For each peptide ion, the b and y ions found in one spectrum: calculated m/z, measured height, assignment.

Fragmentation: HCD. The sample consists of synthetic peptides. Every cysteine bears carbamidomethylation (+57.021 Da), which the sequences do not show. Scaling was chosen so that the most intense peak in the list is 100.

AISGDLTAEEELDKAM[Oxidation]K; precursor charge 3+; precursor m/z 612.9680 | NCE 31
147.113 36 y1+
185.128 55 b2+
272.160 7 b3+
294.148 12 y2+
329.182 2 b4+
365.185 17 y3+
490.242 2 y8++
493.280 24 y4+
590.282 17 y10++
608.307 14 y5+
640.806 33 y11++
697.348 14 y12++
721.391 17 y6+
754.861 10 y13++
783.372 17 y14++
826.888 100 y15++
850.434 17 y7+
979.477 26 y8+
1108.519 24 y9+
1179.556 33 y10+
1280.604 21 y11+

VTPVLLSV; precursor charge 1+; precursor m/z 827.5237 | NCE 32
201.123 17 b2+
205.118 28 y2+
298.176 42 b3+
318.202 7 y3+
397.245 69 b4+
431.286 9 y4+
510.329 100 b5+
623.413 41 b6+
627.408 48 y6+
710.445 10 b7+
728.455 5 y7+

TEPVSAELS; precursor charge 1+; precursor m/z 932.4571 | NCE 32
219.134 26 y2+
231.098 88 b2+
328.150 69 b3+
427.219 32 b4+
514.251 18 b5+
585.288 40 b6+
702.367 100 y7+
714.330 39 b7+
827.415 11 b8+

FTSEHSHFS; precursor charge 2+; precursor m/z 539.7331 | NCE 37
106.050 37 y1+
249.123 48 b2+
253.118 70 y2+
307.638 14 y5++
345.148 7 b6++
372.159 49 y6++
390.177 100 y3+
413.678 9 b7++
415.675 26 y7++
466.199 31 y8++
477.209 65 y4+
602.257 17 b5+
614.268 65 y5+
689.289 30 b6+
743.311 25 y6+
826.348 32 b7+
830.343 82 y7+
931.390 40 y8+

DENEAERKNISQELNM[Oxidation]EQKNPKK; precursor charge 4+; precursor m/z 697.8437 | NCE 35
147.113 82 y1+
245.077 100 b2+
275.208 21 y2+
359.120 32 b3+
372.261 84 y3+
486.303 41 y4+
488.162 11 b4+
543.744 21 b9++
559.199 6 b5+
566.793 9 y9++
568.298 6 y14+++
600.286 17 b10++
614.398 23 y5+
623.335 14 y10++
687.856 14 y11++
742.457 23 y6+
767.737 20 y19+++
772.353 20 b13++
795.401 29 y13++
810.752 20 y20+++
828.895 13 b14++
848.766 26 y21+++
871.500 26 y7+
885.916 16 b15++
908.965 9 y15++
1132.578 15 y9+

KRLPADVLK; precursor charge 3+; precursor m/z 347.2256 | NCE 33
147.113 100 y1+
180.136 1 y3++
248.174 4 b4++
260.197 62 y2+
283.692 4 b5++
285.203 19 b2+
321.695 4 y6++
341.206 31 b6++
359.265 15 y3+
398.287 9 b3+
456.287 4 y8++
474.292 24 y4+
545.329 19 y5+
566.377 13 b5+
642.382 7 y6+
681.404 85 b6+
780.473 9 b7+

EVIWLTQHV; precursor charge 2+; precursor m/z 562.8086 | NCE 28
229.118 65 b2+
255.145 37 y2+
342.202 17 b3+
383.204 14 y3+
392.211 10 y6++
448.753 10 y7++
484.251 54 y4+
528.282 7 b4+
597.336 73 y5+
783.415 100 y6+
896.499 39 y7+

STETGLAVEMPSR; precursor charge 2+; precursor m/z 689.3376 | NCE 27
175.119 2 y1+
189.087 13 b2+
262.151 1 y2+
318.130 7 b3+
359.204 34 y3+
419.177 9 b4+
476.199 7 b5+
490.244 33 y4+
530.776 2 y10++
589.283 10 b6+
595.298 2 y11++
619.287 57 y5+
660.320 9 b7+
718.355 68 y6+
759.388 5 b8+
789.392 100 y7+
888.431 3 b9+
902.476 22 y8+
959.498 52 y9+
1019.471 1 b10+
1060.546 39 y10+
1189.588 13 y11+

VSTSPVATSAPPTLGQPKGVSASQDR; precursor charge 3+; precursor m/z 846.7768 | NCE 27
175.119 4 y1+
187.108 4 b2+
288.155 2 b3+
375.187 3 b4+
472.240 3 b5+
522.775 3 y10++
571.309 3 b6+
615.315 2 y12++
642.346 3 b7+
663.306 2 y6+
722.381 37 y14++
743.393 1 b8+
770.908 3 y15++
819.434 100 y16++
854.952 26 y17++
898.469 33 y18++
901.463 2 b10+
948.992 43 y19++
984.511 40 y20++
1034.045 9 y21++
1044.543 8 y10+
1082.572 40 y22++
1126.088 3 y23++
1229.623 3 y12+
1540.808 2 y15+
1637.861 4 y16+

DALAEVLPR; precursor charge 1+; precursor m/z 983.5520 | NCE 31
175.119 6 y1+
187.071 2 b2+
272.172 30 y2+
300.155 22 b3+
371.193 16 b4+
385.256 10 y3+
484.324 42 y4+
500.235 47 b5+
599.304 42 b6+
613.367 2 y5+
684.404 5 y6+
712.388 9 b7+
797.488 3 y7+
868.525 100 y8+

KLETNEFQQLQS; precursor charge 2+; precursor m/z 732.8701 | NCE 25
106.050 4 y1+
234.108 90 y2+
242.186 10 b2+
347.193 23 y3+
371.229 23 b3+
431.719 10 b7++
472.277 9 b4+
475.251 14 y4+
495.748 40 b8++
559.777 93 b9++
616.320 63 b10++
680.349 33 b11++
715.362 60 b6+
862.430 56 b7+
990.489 79 b8+
1118.548 100 b9+
1231.632 91 b10+